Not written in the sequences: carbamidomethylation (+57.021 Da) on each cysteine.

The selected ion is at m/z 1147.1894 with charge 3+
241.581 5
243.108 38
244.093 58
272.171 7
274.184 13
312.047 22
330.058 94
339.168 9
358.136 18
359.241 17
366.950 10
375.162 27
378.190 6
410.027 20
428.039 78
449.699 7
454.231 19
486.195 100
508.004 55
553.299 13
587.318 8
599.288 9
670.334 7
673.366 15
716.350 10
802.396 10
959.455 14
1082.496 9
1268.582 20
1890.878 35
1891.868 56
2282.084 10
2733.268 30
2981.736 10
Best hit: DQNQIPELNVYQCGTYTM(+15.99)HSLEEAQDIAR
Estimated confidence: fairly confident, 90%
Molecular formula: C144H223N41O53S2
Error: +0.2 ppm
Explained intensity: 28%
Bond coverage: 5 of 28
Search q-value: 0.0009
Measured neutral mass: 3438.546 Da
Order not shown by the fragments: D1-Q2, I5-E23, A24-D26, I27-R29
Fragment assignments:
241.581 5 ?
243.108 38 ?
244.093 58 b2
272.171 7 ?
274.184 13 ?
312.047 22 ?
330.058 94 ?
339.168 9 ?
358.136 18 b3
359.241 17 y3
366.950 10 ?
375.162 27 ?
378.190 6 ?
410.027 20 ?
428.039 78 ?
449.699 7 ?
454.231 19 internal-PELN
486.195 100 b4
508.004 55 ?
553.299 13 internal-PELNV
587.318 8 ?
599.288 9 ?
670.334 7 ?
673.366 15 y6
716.350 10 ?
802.396 10 ?
959.455 14 ?
1082.496 9 ?
1268.582 20 ?
1890.878 35 ?
1891.868 56 ?
2282.084 10 ?
2733.268 30 ?
2981.736 10 ?

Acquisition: The protease used was trypsin.